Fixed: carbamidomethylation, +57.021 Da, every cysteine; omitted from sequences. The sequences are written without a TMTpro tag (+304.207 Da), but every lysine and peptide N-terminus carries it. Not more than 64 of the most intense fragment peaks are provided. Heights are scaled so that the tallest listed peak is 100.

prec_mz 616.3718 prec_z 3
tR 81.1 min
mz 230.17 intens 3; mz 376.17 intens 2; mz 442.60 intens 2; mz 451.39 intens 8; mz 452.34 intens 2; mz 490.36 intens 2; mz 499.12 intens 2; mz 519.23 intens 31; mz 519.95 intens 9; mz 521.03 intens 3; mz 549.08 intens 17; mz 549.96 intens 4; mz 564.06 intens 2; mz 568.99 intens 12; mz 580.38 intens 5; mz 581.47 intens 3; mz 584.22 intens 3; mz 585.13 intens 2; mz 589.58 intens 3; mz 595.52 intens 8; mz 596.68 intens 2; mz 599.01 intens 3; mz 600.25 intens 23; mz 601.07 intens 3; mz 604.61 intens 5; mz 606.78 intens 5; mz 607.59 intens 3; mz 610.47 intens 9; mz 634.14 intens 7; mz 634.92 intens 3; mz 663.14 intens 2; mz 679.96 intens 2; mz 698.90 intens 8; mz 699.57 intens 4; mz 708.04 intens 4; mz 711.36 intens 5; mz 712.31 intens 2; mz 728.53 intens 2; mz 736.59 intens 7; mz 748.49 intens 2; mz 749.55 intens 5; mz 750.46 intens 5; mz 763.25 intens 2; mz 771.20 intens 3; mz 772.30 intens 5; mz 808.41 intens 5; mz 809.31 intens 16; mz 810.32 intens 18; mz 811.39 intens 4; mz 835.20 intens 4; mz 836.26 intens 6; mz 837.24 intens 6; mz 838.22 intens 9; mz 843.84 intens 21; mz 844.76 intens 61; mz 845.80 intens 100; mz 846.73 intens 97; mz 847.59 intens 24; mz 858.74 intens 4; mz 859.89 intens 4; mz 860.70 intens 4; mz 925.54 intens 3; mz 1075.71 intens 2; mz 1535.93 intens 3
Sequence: ANKDVMEK
Assignment confidence: probable, 90%
Calculated monoisotopic mass: 1846.0804 Da
Mass error: +7.1 ppm
Intensity explained: 19%
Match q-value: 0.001
Source protein: Hepatoma-derived growth factor-related protein 2 (HDGFL2, Q7Z4V5)
Position in protein: 531-538
Observed mass: 1846.094 Da
Assigned peaks: {"b4²⁺": 519.23, "y4": 810.32, "b5²⁺": 568.99, "p-H2O³⁺": 610.47, "y1": 451.39, "b7²⁺": 698.90, "y7²⁺": 736.59, "y3": 711.36, "y2": 580.38, "y4 M+1": 811.39, "y5": 925.54, "y3 M+1": 712.31, "b1": 376.17, "b2": 490.36, "y1 M+1": 452.34}

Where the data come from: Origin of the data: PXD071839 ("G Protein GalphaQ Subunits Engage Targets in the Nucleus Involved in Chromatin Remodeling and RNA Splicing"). Sample organism: Homo sapiens. Experimental condition: strain: HEK293A; material: cells; extract: streptavidin pulldown of biotinylated proteins; multiplexed conditions: Galphaq(Q209L)-TurboID, Galphaq(wild type)-TurboID, TurboID-CaaX control. The digest was prepared with trypsin. Tandem mass spectra were obtained on Orbitrap Fusion by means of CID fragmentation. Low-resolution MS/MS; allow 0.5 m/z on fragment masses.